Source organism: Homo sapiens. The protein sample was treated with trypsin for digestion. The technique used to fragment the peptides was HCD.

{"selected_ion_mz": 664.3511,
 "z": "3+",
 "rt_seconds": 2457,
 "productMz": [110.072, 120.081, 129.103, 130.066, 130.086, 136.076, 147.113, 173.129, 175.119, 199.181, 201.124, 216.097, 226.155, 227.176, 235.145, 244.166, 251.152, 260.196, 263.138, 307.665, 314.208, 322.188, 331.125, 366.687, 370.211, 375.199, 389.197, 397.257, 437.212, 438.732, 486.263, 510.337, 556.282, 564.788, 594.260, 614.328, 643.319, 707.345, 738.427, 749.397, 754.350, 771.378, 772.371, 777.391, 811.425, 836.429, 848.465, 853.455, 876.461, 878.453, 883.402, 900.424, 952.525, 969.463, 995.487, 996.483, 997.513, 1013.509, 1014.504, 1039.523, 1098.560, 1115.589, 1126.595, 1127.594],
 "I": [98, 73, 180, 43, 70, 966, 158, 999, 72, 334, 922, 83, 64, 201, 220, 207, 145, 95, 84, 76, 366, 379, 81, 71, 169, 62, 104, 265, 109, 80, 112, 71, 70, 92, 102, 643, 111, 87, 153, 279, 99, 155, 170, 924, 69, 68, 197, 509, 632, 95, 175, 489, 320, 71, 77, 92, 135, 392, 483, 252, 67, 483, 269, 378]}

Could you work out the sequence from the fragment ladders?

In neutral form, the 3+ precursor at m/z 664.3511 has a mass of 1990.031 Da.

Take water plus a proton (19.018) as the start and read the y series from the C-terminus:
y1 147.113: +128.095 = K
y2 260.196: +113.083 = L/I
y3 397.257: +137.061 = H
y4 510.337: +113.080 = L/I
y6 738.427: +228.090 = a mass that would fit M + P, or N + N
y7 853.455: +115.028 = D
y8 952.525: +99.070 = V
y9 1115.589: +163.064 = Y
Gap between the last y ion and the whole peptide (MH+): 875.45 = a gap (residues unknown)

b-ion series, N-terminus onward, starting at 1.007 (a proton):
b(n) 486.263: +485.256 = a gap (residues unknown)
b(n) 614.328: +128.065 = Q
b(n) 777.391: +163.063 = Y
b(n) 876.461: +99.070 = V
b(n) 1039.523: +163.062 = Y

What the steps support is [gap 485.256]QYVYVD[gap 228.090]LHLK; they leave the rest open. Each L may be isoleucine.

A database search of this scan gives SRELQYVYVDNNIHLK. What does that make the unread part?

485.256 = SREL (calculated 485.260)
228.090 = NN (calculated 228.086)
Total: 1990.027 Da calculated, 1990.031 Da from the precursor.

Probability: 99%
Fragment annotation: immonium H 110.07, y1-H2O 129.10, y1-NH3 130.09, immonium Y 136.08, y1 147.11, internal YV-CO 235.15, internal IH 251.15, y2 260.20, internal YV 263.14, b5++ 307.67, b6++ 389.20, y3 397.26, b7++ 438.73, b4 486.26, y4 510.34, b5 614.33, y6 738.43, a6 749.40, b6 777.39, y7-NH3 836.43, a7 848.47, y7 853.46, b7 876.46, y8 952.53, b8 1039.52, y9-NH3 1098.56, y9 1115.59